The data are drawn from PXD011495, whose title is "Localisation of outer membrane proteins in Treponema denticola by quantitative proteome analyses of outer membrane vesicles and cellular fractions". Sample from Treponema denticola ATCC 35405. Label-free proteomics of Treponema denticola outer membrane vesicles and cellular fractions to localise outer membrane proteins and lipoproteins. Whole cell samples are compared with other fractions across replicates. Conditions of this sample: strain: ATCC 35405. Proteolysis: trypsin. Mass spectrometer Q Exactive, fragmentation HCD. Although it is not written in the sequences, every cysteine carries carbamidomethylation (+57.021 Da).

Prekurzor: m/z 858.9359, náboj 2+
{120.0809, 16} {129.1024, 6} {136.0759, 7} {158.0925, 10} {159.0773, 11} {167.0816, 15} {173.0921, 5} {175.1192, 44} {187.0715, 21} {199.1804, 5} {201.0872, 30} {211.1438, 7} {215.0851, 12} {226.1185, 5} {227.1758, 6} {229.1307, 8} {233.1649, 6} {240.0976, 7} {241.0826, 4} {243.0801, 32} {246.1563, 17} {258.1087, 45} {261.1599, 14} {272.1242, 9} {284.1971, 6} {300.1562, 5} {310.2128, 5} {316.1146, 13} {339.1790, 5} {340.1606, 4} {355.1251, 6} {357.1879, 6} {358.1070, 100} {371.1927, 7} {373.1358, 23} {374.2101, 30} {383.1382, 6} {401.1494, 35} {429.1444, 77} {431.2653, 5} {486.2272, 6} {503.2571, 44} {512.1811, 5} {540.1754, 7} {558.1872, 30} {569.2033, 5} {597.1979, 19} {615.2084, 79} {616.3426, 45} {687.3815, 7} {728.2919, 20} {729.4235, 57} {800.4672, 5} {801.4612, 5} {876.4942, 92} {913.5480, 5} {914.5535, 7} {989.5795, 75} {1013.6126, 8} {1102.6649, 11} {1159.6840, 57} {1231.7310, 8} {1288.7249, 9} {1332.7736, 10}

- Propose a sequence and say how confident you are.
  1. [-17.0265]-QMDAEGLLFLIEQAR - 99%

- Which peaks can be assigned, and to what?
  120.0809 Imm-F, 158.0925 y1-NH3, 159.0773 int DA-CO, 175.1192 y1, 187.0715 int DA, 199.1804 int LL-CO, 215.0851 a2, 227.1758 int LL, 229.1307 y2-NH3, 233.1649 int LF-CO, 240.0976 int EQ-H2O, 243.0801 b2, 246.1563 y2, 258.1087 int EQ, 261.1599 int LF, 284.1971 int GLL, 300.1562 int EGL, 316.1146 int DAE, 357.1879 y3-NH3, 358.1070 b3, 371.1927 int IEQ, 373.1358 int DAEG, 401.1494 a4, 429.1444 b4, 431.2653 int GLLF, 486.2272 y4-NH3, 503.2571 y4, 540.1754 b5-H2O, 558.1872 b5, 597.1979 b6-H2O, 615.2084 b6, 616.3426 y5, 728.2919 b7, 729.4235 y6, 876.4942 y7, 989.5795 y8, 1102.6649 y9, 1159.6840 y10, 1288.7249 y11
Apparently also in the isolation window: EAALTAFVLIALQEAR (2+, m/z 858.49): 201.0872 b2, 272.1242 b3, 687.3815 y6, 800.4672 y7, 913.5480 y8